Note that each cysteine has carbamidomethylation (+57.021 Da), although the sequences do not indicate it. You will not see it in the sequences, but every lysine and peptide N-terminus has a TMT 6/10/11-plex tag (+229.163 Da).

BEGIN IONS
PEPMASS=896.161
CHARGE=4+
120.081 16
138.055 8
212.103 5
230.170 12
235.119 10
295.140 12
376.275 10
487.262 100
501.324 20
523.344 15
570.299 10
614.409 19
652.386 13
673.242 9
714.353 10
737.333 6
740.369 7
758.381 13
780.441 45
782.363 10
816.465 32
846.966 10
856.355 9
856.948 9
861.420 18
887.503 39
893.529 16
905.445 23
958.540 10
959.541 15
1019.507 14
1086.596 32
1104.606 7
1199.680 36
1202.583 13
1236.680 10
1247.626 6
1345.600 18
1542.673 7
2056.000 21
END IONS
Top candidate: TVAISDAAQLPHDYCTT[Phospho]PGGTLFSTT[Phospho]PGGTR - 50%; alternatively TVAISDAAQLPHDYCT[Phospho]TPGGTLFSTT[Phospho]PGGTR - 20%; alternatively TVAISDAAQLPHDYCTTPGGT[Phospho]LFSTT[Phospho]PGGTR - 10%
Precursor neutral mass: 3580.615 Da
Fragment annotation for the leading candidate:
immonium F 120.081
internal PGG 212.103
cleaved tag 230.170
internal PH 235.119
y5 487.262
b3 501.324
y6-H3PO4 570.299
b4 614.409
internal PHDYC 673.242
y8-H3PO4 758.381
b6 816.465
y8 856.355
b7 887.503
y9-H3PO4 905.445
b8 958.540
b9 1086.596
b10 1199.680
b17-H3PO4 2056.000

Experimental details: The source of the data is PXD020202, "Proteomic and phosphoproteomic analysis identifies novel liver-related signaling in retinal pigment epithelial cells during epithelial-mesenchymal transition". Species of origin: Homo sapiens. Digestion of the proteins employed trypsin. Acquired on Q Exactive. Fragment peaks have been charge-reduced to 1+ wherever their charge could be determined.